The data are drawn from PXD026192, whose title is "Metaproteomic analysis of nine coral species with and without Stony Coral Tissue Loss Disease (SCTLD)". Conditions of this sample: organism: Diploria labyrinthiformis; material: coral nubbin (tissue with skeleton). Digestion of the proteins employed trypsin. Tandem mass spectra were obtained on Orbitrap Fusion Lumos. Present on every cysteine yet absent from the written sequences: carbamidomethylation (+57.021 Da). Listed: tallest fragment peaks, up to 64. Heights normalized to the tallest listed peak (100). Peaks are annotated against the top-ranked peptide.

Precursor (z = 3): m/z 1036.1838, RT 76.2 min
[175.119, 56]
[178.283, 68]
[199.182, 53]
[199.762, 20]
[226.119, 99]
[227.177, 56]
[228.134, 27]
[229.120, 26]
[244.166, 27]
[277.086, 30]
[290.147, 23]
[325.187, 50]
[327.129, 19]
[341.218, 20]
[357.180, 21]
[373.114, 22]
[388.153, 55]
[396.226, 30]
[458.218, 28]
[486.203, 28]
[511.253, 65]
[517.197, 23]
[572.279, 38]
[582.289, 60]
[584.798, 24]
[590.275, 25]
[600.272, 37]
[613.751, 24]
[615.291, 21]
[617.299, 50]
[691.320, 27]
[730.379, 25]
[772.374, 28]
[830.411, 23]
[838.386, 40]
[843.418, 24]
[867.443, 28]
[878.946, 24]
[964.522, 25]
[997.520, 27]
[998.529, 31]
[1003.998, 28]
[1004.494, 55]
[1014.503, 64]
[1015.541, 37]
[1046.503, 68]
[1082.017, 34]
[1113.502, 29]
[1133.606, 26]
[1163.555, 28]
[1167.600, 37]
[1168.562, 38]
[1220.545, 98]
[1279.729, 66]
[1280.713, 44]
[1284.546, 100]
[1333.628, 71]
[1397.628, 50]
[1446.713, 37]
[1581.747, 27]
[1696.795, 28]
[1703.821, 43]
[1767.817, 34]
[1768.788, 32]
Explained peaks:
| m/z | ion |
|---|---|
| 175.119 | y1 +R |
| 290.147 | y2 +D |
| 590.275 | y4 +HY |
| 691.320 | y5 +T |
| 838.386 | y6 +F |
| 1284.546 | y10 |
| 1397.628 | y11 +L |
| 1581.747 | y13 +AI |
| 1696.795 | y14 +D |
| 1767.817 | y15 +A |
| 1046.503 | y18²⁺ +PQV |
| 1082.017 | y19²⁺ +A |
| 227.177 | b2 +LL |
| 617.299 | b5 +EM(+15.99)N |
| 730.379 | b6 +L |
| 1015.541 | b9 +LTA |
| 1220.545 | y10-CH4SO |
| 1333.628 | y11-CH4SO |
| 1446.713 | y12-CH4SO |
| 1703.821 | y15-CH4SO |
| 1014.503 | y18-CH4SO²⁺ |
| 600.272 | b5-NH3 |
| 998.529 | b9-NH3 |
| 199.182 | a2 |
| 325.187 | int. PQV |
| 341.218 | int. NLL |
| 357.180 | int. VADA |
| 396.226 | int. APQV |
| 511.253 | int. PQVAD |
| 582.289 | int. PQVADA |
Best match: LLEM(+15.99)NLLTAPQVADAILGNQM(+15.99)FTHYDR
Assignment confidence: 99%
Elemental formula: C136H216N36O43S2
Theoretical neutral mass: 3105.5263 Da
Intensity explained: 54%
Backbone bonds with an ion: 15 of 26
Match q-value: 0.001
Residues whose order the peaks leave open: E3-N5, L7-T8, P10-V12, A15-I16, G18-M21, H24-Y25